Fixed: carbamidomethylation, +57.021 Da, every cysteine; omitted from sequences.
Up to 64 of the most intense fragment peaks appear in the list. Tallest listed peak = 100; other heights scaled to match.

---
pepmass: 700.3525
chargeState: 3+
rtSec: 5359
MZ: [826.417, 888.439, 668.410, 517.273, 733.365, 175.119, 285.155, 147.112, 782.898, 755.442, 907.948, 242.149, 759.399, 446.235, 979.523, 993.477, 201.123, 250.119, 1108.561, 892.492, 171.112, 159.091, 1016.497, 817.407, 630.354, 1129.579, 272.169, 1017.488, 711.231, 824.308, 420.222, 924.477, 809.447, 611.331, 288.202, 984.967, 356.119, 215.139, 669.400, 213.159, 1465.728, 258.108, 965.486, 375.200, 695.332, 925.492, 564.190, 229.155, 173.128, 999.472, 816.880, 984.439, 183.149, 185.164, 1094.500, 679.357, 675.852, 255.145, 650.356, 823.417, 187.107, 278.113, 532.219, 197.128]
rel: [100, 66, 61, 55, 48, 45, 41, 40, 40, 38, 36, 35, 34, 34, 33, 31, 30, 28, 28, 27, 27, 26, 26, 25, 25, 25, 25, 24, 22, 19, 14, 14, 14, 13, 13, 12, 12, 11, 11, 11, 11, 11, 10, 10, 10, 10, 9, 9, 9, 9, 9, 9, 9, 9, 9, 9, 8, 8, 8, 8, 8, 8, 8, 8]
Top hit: LGNYSVDELESHSPLSVPR
ID confidence: confident
PTMs: none
Formula: C91H143N25O32
Calculated monoisotopic mass: 2098.0331 Da
Mass error: +1.2 ppm
Explained intensity: 52%
Backbone bonds with an ion: 15 of 18
Protein: Phosphatidylinositol-3-phosphatase SAC1 (SACM1L, Q9NTJ5)
Protein positions: 499-517
Observed mass: 2098.036 Da
Ion assignments:
| m/z | ion |
|---|---|
| 171.112 | b2+ |
| 173.128 | LS-CO internal |
| 175.119 | y1+ |
| 187.107 | SV internal |
| 197.128 | VP internal |
| 201.123 | LS internal |
| 250.119 | NY-CO internal |
| 255.145 | y2-NH3+ |
| 272.169 | y2+ |
| 278.113 | NY internal |
| 285.155 | b3+ |
| 611.331 | y11++ |
| 668.410 | y6+ |
| 675.852 | y12++ |
| 733.365 | y13++ |
| 755.442 | y7+ |
| 782.898 | y14++ |
| 817.407 | y15-H2O++ |
| 826.417 | y15++ |
| 892.492 | y8+ |
| 907.948 | y16++ |
| 979.523 | y9+ |
| 984.967 | y18-NH3++ |
| 993.477 | y18++ |
| 1108.561 | y10+ |
| 1465.728 | y13+ |

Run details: Sample: Homo sapiens. Sample conditions: material: colon mucosal biopsy (sigmoid colon); clinical group: healthy; treatment: RNAlater; time: 0 min before stabilization; method: label-free nanoLC-MS/MS, Q Exactive Plus, positive HCD. MS2 fragmentation method: HCD.